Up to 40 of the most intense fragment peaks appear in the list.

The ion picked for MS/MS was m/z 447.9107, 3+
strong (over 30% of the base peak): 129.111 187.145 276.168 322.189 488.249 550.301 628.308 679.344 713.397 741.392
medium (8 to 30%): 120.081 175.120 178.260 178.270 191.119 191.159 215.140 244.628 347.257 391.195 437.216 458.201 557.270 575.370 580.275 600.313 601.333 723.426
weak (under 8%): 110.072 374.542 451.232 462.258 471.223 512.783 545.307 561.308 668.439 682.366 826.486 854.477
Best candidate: DRGEVAILPDTR, 0.99
Modifications: none
Elemental formula: C56H96N18O20
Monoisotopic mass: 1340.7048 Da
Intensity explained: 58%
Bonds covered: 8 of 11
Source protein: Cytochrome P450 monooxygenase protein (RHE_PD00249, Q8KLD6)
Residues: 143-154
Order taken from the database: D1-E4
Ion assignments: 276.168 is y2, 488.249 is y4, 628.308 is b6, 741.392 is b7, 713.397 is a7, 244.628 is y4 2+, 601.333 is y5, 175.120 is y1, 557.270 is b5, 600.313 is a6, 391.195 is y3, 458.201 is b4, 854.477 is b8, 826.486 is a8, 471.223 is y4-NH3

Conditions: The sample was sourced from Rhizobium etli CFN 42. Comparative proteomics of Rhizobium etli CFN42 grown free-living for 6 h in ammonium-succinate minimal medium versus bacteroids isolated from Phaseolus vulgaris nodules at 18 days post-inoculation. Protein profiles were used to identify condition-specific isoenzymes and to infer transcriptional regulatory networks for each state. Digest: trypsin. Precursors were fragmented using HCD; instrument: LTQ.